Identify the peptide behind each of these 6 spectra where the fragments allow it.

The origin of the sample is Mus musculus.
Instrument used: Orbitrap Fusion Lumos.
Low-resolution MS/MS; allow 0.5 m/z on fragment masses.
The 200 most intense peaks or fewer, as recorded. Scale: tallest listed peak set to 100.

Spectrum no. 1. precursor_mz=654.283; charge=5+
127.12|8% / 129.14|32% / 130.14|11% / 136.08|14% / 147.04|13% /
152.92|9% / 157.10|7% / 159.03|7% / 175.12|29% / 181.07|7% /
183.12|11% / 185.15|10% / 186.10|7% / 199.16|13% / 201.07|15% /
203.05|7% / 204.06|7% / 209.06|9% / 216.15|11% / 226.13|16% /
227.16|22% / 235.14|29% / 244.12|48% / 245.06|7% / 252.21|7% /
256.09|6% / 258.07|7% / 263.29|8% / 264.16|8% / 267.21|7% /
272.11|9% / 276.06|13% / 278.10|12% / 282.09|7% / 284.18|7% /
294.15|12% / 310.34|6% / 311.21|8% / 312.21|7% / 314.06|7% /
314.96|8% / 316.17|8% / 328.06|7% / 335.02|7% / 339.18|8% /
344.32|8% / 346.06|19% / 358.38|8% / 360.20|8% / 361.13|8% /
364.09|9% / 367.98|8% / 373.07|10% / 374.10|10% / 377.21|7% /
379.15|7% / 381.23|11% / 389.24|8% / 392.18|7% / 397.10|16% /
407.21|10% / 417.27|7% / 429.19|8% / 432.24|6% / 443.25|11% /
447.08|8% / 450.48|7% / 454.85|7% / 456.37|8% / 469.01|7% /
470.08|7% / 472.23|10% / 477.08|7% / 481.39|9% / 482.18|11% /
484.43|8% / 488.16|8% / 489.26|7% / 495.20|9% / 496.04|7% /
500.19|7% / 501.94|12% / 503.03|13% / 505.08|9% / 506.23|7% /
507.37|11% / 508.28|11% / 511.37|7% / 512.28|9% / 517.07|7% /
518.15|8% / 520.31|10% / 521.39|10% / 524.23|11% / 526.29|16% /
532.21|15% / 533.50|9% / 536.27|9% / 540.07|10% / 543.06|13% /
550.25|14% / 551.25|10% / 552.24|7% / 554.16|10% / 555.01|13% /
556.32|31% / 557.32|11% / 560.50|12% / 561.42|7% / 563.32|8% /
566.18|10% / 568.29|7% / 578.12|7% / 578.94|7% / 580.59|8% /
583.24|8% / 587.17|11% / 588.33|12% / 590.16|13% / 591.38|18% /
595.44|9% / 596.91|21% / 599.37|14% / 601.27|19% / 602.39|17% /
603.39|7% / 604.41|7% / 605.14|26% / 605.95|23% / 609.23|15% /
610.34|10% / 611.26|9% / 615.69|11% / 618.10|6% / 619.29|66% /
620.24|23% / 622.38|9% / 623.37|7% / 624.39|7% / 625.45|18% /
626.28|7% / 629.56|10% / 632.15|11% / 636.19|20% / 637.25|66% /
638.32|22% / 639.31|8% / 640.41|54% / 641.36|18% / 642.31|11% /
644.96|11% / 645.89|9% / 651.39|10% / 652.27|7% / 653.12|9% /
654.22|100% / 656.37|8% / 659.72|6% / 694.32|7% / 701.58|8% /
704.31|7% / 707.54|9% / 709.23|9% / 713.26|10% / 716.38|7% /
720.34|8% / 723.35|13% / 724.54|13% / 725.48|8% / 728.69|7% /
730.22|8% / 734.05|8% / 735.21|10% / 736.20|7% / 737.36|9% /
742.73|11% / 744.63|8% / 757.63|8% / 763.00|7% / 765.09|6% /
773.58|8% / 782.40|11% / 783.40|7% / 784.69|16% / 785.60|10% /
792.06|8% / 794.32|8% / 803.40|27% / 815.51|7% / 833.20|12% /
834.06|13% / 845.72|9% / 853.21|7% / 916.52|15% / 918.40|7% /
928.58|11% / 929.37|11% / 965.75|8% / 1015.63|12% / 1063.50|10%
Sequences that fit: no peptide assigned

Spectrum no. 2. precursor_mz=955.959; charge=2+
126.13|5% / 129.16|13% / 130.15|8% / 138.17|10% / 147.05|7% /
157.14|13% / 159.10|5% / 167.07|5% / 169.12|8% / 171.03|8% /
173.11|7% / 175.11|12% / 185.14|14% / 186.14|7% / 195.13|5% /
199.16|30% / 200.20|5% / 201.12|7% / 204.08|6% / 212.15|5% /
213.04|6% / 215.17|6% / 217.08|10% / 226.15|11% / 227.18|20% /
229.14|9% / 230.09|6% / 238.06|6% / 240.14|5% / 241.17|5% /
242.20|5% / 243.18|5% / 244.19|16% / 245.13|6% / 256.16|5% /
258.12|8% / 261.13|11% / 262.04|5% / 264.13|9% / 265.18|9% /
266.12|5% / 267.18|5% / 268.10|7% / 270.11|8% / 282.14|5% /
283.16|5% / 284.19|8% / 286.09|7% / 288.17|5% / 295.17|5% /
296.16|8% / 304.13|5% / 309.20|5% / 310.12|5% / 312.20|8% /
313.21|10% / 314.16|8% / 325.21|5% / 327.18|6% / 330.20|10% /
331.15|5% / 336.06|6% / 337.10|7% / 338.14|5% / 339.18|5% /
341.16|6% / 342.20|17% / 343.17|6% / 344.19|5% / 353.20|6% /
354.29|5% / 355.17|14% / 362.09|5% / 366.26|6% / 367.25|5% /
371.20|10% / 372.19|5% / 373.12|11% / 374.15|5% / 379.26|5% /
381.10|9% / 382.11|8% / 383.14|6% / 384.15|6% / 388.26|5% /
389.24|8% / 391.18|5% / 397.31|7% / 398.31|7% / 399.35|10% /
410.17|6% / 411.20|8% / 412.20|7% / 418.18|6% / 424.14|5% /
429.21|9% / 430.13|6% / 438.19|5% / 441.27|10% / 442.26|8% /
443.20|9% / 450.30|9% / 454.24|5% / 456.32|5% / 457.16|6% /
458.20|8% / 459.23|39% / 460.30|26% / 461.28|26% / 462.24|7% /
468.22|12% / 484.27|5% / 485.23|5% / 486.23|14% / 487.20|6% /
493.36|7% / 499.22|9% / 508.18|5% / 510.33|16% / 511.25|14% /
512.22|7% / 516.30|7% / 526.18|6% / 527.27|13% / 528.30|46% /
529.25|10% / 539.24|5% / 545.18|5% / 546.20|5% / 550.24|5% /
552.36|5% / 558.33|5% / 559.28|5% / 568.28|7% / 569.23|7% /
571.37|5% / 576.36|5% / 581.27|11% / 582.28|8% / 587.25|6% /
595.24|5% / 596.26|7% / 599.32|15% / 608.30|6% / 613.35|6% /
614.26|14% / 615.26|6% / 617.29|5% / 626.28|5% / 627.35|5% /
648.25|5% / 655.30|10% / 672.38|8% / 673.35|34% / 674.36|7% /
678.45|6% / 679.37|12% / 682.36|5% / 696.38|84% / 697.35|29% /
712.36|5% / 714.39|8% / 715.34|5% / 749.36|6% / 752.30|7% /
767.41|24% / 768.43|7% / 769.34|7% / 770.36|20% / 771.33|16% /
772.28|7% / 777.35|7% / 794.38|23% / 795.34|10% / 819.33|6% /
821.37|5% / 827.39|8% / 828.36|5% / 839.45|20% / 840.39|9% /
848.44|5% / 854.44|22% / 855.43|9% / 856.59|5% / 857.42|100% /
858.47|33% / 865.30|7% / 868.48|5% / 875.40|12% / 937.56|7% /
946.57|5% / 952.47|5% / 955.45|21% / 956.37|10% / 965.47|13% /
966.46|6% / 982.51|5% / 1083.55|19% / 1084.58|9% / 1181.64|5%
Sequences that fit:
1) ILDTSSLTQSAPAS[+79.9663]PTNK	0.98
Mods: phosphorylation on S14
Fragment ions:
  129.16 y1-18
  147.05 y1
  199.16 a2
  227.18 b2
  243.18 y2-18
  261.13 y2
  342.20 b3
  441.27 y4-18
  443.20 b4
  459.23 y4
  528.30 y5-98
  529.25 y5-98 13C
  599.32 b6-18 or y6-98
  608.30 y5-18
  617.29 b6
  626.28 y5
  696.38 y7-98
  712.36 b7-18
  767.41 y8-98
  768.43 y8-98 13C
  794.38 y7
  795.34 y7 13C
  854.44 y9-98
  855.43 y9-98 13C
  865.30 y8
  952.47 y9
  982.51 y10-98
  1083.55 y11-98
  1084.58 y11-98 13C

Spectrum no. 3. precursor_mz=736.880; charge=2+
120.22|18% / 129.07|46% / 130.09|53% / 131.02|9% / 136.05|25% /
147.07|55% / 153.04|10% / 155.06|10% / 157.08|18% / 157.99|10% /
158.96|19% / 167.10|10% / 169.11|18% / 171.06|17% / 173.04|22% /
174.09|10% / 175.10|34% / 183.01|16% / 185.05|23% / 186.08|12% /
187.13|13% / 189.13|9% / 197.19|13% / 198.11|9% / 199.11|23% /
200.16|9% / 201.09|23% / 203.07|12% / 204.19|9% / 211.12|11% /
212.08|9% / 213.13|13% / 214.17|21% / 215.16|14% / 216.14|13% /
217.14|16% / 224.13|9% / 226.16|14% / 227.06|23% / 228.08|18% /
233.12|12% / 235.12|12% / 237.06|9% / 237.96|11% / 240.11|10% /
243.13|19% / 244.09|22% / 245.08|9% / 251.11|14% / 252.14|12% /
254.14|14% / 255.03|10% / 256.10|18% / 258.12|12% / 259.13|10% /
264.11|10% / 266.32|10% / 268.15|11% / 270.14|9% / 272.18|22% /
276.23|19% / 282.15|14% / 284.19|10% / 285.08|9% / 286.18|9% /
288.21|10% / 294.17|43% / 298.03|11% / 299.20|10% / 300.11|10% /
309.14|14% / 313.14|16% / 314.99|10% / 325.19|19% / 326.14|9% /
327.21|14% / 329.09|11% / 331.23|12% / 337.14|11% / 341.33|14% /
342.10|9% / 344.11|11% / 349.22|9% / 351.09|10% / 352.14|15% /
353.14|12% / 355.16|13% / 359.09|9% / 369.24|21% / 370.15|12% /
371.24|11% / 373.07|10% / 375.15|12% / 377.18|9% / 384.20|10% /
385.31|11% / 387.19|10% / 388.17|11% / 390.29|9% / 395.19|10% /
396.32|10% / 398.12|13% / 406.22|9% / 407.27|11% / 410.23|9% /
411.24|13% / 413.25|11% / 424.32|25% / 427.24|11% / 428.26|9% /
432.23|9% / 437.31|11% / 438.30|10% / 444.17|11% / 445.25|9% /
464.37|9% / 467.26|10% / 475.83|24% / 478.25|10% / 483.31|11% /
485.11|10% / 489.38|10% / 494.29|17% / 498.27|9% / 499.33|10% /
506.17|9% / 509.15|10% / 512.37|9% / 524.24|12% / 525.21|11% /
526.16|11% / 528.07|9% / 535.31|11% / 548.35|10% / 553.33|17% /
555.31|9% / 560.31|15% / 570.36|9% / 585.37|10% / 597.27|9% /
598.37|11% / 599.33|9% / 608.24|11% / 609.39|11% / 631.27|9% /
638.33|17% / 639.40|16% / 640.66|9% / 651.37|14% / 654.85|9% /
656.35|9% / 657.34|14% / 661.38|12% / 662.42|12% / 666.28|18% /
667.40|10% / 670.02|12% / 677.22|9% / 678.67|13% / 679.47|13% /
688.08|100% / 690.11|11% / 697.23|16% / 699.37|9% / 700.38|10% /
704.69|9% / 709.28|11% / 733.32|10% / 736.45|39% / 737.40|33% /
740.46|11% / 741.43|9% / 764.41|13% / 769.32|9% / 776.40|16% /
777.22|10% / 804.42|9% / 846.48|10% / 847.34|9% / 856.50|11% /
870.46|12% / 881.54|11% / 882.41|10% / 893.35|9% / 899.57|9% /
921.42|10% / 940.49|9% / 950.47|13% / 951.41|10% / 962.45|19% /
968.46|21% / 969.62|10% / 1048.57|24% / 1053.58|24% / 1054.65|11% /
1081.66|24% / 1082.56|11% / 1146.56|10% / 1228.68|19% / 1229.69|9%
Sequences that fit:
1) RVS[+79.9663]VELTNSLFK	0.99
Mods: phosphorylation on S3
Fragment ions:
  120.22 Imm-F
  129.07 a1
  130.09 y1-17
  147.07 y1
  256.10 b2
  294.17 y2
  325.19 b3-98
  395.19 a3
  406.22 b3-17
  407.27 y3
  424.32 b4-98
  494.29 y4 or a4
  553.33 b5-98
  608.24 y5
  651.37 b5
  688.08 p-98(2+)
  709.28 y6
  764.41 b6
  881.54 b8-98
  968.46 b9-98
  969.62 b9-98 13C
  1081.66 b10-98
  1082.56 b10-98 13C
  1228.68 b11-98
  1229.69 b11-98 13C

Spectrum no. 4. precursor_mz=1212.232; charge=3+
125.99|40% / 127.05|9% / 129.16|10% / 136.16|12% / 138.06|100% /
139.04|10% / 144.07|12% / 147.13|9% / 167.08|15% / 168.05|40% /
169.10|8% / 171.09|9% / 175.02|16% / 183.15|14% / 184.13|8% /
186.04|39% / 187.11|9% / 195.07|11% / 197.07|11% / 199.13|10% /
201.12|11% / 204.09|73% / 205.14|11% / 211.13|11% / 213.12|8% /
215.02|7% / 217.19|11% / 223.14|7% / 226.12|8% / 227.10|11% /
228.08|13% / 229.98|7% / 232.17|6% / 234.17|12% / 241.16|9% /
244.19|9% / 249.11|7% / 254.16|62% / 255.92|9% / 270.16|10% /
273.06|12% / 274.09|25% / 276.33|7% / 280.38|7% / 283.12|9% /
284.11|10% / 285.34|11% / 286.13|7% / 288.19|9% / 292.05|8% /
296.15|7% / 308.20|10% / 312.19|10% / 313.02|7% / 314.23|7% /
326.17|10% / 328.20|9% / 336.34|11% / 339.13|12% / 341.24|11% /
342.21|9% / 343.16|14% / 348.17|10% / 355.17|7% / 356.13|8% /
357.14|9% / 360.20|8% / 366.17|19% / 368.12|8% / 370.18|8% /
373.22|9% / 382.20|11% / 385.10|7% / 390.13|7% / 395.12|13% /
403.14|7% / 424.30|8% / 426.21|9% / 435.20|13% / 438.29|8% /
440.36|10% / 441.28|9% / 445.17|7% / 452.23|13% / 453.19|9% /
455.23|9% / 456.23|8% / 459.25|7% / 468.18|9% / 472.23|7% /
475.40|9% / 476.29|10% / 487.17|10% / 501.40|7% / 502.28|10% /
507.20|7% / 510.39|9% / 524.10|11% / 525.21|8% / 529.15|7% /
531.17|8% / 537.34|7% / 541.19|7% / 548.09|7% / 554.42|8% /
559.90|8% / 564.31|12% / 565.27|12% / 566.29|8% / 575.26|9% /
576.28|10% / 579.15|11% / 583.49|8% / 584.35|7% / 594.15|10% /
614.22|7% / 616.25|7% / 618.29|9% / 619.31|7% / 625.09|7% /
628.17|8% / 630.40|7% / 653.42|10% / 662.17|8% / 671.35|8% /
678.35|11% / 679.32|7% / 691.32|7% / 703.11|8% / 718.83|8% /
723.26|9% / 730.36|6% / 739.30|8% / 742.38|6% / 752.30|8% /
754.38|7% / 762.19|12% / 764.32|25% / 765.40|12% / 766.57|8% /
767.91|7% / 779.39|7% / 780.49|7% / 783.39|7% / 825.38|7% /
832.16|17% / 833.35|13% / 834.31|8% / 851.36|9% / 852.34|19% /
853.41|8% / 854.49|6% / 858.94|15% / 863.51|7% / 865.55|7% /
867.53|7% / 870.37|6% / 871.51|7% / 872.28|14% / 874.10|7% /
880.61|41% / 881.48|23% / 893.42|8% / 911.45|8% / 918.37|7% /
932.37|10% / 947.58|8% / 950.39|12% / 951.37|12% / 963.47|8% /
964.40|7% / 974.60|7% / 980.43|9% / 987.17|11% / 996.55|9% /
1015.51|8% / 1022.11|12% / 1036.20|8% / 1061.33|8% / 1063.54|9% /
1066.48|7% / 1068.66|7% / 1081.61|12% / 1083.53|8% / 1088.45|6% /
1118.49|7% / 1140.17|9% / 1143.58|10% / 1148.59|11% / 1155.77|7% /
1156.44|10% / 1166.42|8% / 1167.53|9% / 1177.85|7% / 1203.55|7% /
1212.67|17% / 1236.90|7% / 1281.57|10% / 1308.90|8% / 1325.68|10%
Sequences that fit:
1) RPSQS[+79.9663]SQVSESSLSSFTPPLSGINTSESLESNSK	0.55
2) RPSQSS[+79.9663]QVSESSLSSFTPPLSGINTSESLESNSK	0.20
3) RPS[+79.9663]QSSQVSESSLSSFTPPLSGINTSESLESNSK	0.20
Fragment ions, assuming the first:
  129.16 a1 or y1-18
  147.13 y1
  234.17 y2
  254.16 b2
  341.24 b3
  348.17 y3
  435.20 y4
  564.31 y5
  723.26 b6
  764.32 y7
  765.40 y7 13C
  851.36 b7
  852.34 b8-98
  853.41 b8-98 13C
  880.61 y17(2+)
  893.42 y8
  932.37 b8-18
  950.39 b8
  980.43 y9
  987.17 b18(2+)
  1081.61 y10
  1166.42 b10

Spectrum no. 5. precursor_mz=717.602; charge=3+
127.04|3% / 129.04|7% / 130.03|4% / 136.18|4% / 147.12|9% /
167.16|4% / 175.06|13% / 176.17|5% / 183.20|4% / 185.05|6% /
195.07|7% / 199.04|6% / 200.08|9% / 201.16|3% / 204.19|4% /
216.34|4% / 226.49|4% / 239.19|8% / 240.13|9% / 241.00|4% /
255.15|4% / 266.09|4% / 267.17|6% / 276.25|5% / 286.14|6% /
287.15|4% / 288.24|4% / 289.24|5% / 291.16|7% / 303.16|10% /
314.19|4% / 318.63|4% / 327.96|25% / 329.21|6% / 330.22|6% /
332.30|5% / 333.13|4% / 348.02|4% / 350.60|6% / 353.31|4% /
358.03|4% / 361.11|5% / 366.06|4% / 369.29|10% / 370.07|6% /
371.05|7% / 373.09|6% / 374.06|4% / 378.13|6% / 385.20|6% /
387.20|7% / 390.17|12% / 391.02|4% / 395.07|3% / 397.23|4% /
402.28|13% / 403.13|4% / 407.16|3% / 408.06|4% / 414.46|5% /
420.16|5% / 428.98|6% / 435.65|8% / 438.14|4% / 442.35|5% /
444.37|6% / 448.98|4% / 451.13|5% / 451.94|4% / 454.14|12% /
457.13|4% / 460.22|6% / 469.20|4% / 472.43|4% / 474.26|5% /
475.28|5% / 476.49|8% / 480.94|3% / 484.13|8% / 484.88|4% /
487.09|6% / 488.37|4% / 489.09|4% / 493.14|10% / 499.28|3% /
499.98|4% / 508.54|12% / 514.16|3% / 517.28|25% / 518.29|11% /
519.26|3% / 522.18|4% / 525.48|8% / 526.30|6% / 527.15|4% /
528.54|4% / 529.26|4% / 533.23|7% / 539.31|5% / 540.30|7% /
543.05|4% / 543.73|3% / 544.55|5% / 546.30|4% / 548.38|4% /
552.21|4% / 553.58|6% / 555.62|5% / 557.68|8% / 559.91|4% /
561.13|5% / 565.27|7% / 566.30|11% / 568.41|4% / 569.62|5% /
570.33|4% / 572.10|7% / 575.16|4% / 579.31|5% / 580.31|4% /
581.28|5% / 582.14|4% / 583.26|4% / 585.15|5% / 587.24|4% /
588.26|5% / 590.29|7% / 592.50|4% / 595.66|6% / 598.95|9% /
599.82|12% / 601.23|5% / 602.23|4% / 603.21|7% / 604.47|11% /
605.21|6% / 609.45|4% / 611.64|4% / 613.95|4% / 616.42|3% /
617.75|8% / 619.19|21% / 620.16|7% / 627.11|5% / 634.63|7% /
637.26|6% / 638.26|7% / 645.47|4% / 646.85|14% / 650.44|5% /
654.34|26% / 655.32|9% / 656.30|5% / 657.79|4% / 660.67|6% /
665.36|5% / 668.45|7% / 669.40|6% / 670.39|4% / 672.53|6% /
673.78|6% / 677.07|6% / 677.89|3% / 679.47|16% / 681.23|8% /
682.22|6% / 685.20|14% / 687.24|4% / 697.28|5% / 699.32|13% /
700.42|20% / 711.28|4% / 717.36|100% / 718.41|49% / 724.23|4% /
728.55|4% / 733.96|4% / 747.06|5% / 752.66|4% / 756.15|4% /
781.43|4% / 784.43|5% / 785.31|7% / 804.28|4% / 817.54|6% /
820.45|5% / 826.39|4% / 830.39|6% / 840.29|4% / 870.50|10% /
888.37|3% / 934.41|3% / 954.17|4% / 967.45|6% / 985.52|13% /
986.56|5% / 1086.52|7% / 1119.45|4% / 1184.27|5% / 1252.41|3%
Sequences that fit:
1) DSGHEES[+79.9663]DQTDSEHDVQR	0.90
Mods: phosphorylation on S7
Fragment ions:
  175.06 y1 or a2
  185.05 b2-18
  303.16 y2
  327.96 y5(2+) or b6(2+)
  397.23 b4
  402.28 y3
  403.13 y3 13C
  517.28 y4
  518.29 y4 13C
  533.23 b9(2+)
  543.73 y9(2+)
  598.95 y10-18(2+) or y15-98(3+)
  654.34 y5
  665.36 y11(2+)
  679.47 y17(3+)
  685.20 p-98(3+)
  700.42 b13-98(2+)
  724.23 b7-98
  870.50 y7
  985.52 y8
  986.56 y8 13C
  1086.52 y9

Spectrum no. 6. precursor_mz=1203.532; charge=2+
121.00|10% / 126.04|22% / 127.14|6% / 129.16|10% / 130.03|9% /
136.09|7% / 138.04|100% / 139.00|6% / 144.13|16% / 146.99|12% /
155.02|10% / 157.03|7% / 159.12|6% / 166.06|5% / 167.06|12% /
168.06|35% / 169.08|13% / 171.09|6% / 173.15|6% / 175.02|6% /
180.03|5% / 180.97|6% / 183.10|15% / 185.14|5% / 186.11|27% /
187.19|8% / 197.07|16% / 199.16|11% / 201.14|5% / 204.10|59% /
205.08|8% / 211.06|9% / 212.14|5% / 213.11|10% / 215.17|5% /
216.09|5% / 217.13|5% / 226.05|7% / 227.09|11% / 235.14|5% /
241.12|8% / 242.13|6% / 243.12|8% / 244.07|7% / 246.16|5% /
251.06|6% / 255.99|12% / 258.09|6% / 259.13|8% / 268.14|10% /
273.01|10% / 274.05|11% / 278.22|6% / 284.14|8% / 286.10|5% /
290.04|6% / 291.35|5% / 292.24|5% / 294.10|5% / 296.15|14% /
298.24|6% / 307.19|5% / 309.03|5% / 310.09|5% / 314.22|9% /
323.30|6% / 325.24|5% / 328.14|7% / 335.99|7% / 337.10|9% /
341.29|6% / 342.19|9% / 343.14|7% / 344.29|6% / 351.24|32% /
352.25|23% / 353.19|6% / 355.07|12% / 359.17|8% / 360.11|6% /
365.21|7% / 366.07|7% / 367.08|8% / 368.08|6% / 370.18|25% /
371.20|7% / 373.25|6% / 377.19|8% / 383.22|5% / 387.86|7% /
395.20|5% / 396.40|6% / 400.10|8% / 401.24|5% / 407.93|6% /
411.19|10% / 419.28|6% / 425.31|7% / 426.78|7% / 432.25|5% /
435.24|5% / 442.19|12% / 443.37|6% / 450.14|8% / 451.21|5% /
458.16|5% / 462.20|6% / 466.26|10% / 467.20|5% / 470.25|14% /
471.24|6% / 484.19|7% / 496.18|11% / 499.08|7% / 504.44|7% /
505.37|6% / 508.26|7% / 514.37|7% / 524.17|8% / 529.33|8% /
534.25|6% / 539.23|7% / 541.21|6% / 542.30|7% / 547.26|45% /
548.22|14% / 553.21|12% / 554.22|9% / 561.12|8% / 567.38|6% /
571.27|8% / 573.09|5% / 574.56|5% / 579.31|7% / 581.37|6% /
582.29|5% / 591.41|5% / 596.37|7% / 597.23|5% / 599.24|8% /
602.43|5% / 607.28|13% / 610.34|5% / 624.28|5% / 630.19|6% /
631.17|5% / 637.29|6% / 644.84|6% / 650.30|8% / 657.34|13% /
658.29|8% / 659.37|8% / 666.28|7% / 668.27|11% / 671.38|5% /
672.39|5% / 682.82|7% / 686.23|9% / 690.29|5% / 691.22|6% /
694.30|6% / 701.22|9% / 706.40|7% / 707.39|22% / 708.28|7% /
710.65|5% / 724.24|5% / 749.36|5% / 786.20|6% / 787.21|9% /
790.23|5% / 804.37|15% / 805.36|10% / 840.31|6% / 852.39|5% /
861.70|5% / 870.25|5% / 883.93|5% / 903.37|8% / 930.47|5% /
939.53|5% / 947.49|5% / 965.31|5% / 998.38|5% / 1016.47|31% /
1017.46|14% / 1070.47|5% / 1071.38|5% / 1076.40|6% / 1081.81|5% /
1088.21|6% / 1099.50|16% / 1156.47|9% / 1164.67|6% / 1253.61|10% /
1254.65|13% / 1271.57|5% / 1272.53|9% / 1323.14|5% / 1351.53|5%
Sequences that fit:
1) EDSPLGSPGSQPGT[+79.9663]PDEQPVFGK	0.90
2) EDSPLGSPGS[+79.9663]QPGTPDEQPVFGK	0.05
Mods: phosphorylation on T14
Fragment ions, assuming the first:
  129.16 y1-18
  146.99 y1
  186.11 y2-18
  204.10 y2
  227.09 b2-18
  351.24 y3
  411.19 b4-18
  432.25 y4-18
  450.14 y4
  524.17 b5-18
  529.33 y5-18
  542.30 b5
  547.26 y5
  548.22 y5 13C
  571.27 a6
  599.24 b6
  657.34 y6-18
  668.27 b7-18
  686.23 b7
  804.37 y7
  805.36 y7 13C
  840.31 b9
  1016.47 y9
  1017.46 y9 13C
  1099.50 y10-98
  1156.47 y11-98
  1253.61 y12-98
  1254.65 y11
  1351.53 y12